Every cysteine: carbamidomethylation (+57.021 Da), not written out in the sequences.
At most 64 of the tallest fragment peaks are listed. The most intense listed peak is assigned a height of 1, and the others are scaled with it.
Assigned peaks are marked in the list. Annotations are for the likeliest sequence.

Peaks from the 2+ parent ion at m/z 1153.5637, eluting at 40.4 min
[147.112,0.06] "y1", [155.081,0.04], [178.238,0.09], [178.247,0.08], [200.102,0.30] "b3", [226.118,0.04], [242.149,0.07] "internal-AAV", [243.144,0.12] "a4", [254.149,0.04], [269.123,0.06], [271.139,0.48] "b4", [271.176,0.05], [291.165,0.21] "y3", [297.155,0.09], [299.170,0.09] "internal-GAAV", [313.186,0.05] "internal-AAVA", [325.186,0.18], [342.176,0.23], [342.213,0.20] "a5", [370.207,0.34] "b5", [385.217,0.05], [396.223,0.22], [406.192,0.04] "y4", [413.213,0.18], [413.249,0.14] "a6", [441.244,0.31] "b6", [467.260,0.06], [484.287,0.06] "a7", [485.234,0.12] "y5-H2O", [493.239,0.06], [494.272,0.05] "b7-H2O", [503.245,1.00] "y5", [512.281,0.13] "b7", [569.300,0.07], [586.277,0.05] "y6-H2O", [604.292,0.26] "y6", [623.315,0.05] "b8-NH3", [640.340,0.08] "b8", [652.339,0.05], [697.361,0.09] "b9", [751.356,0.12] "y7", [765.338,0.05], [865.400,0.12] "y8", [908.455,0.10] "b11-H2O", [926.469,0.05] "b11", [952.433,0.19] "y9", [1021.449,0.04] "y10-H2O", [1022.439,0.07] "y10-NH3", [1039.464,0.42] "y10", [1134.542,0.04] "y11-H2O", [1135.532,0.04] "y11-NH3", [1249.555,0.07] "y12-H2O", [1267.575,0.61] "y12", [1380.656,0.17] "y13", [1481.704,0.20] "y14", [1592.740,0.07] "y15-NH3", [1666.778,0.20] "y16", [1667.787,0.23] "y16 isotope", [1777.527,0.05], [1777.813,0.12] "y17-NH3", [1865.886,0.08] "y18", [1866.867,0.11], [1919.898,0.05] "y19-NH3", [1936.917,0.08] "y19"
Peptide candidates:
* AGAAVAAQGQTIDISSNFTPDGSK (firm)
Mods: none
Elemental formula: C97H156N28O37
Theoretical neutral mass: 2305.1186 Da
Share of listed intensity explained: 80%
Bonds covered: 19 of 23
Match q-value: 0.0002
Neutral mass: 2305.113 Da

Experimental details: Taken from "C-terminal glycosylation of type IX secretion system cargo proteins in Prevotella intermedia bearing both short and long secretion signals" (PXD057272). This one is from Prevotella intermedia ATCC 25611 = DSM 20706. Sample conditions: strain: ATCC 25611; medium: brain-heart infusion and tryptic soy broth with hemin, vitamin K and cysteine; time: 24 h growth. Proteins were subjected to digestion with trypsin. The mass spectrometer used was Orbitrap Fusion Lumos, with HCD as the fragmentation method.